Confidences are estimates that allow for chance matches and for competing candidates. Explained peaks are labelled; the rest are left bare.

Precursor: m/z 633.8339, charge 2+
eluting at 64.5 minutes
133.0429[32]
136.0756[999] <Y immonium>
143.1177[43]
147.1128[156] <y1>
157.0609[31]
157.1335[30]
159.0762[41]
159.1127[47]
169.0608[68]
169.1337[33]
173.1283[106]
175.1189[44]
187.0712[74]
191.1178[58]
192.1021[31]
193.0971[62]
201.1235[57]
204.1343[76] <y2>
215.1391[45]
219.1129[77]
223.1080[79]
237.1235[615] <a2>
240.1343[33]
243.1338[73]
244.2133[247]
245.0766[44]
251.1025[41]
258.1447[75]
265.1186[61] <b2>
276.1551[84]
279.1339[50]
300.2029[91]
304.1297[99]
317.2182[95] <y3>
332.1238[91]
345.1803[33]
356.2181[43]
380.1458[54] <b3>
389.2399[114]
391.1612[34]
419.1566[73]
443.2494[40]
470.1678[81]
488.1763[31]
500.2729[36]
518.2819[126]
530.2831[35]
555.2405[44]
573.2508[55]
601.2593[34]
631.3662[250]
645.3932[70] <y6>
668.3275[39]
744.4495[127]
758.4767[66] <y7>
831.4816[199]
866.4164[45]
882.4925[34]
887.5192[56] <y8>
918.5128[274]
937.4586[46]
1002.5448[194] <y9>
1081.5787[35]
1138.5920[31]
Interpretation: TYDEINTILGK
Confidence: 0.99
Theoretical neutral mass: 1265.6503 Da
Mass error: +2.3 ppm
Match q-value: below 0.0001
Taxon: Entamoeba histolytica
Order not shown by the fragments: T1-Y2, N6-I8

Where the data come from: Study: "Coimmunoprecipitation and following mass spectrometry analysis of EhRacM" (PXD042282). The sample under study is from Entamoeba histolytica HM-1:IMSS. The study asks which proteins bind the Rho small GTPase EhRacM, a negative regulator of macropinocytosis in Entamoeba histolytica. HA-tagged EhRacM and an empty HA vector (mock) were expressed in trophozoites, crosslinked, and immunoprecipitated with anti-HA. Three independent co-IP pairs were analysed by shotgun proteomics. Conditions of this sample: strain: HM-1:IMSS; material: trophozoites; genotype: HA-EhRacM overexpression; treatment: DSP crosslinking; medium: BIS medium; extract: anti-HA co-immunoprecipitation eluate. The proteins underwent trypsin digestion. The spectra were recorded on Orbitrap Fusion Lumos.